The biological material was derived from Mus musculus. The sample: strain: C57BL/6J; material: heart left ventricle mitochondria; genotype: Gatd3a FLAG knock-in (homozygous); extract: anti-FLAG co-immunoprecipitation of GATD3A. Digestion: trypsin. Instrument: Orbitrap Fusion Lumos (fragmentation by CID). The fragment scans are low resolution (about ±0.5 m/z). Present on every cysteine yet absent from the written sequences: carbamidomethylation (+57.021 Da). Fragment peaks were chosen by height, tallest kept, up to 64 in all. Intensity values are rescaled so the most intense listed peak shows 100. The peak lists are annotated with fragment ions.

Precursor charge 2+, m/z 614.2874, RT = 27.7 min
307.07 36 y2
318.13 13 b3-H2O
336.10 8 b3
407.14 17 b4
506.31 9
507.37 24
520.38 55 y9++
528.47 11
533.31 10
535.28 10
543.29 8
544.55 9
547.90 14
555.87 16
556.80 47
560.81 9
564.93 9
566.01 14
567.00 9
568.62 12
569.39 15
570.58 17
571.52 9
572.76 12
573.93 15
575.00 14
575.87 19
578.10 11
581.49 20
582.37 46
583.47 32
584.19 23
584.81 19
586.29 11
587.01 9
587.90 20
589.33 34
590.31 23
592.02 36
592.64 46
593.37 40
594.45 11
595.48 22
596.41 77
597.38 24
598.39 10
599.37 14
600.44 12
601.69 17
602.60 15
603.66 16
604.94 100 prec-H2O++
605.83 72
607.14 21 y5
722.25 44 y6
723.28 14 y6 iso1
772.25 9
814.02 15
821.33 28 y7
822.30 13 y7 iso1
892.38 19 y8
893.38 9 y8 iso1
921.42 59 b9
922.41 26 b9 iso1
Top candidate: STFAVDGKDCK
Confidence in the match: very strong, 99%
PTMs: only the fixed ones | Chemical formula: C51H82N14O19S | Calculated monoisotopic mass: 1226.5601 Da | Bond coverage: 6 of 10 | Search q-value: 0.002 | Source protein: Glutamine amidotransferase-like class 1 domain-containing protein 3, mitochondrial (Gatd3, Q9D172) | Organism: Mus musculus | Specificity: one end was not made by the enzyme | Order taken from the database: S1-T2, G7-D9, C10-K11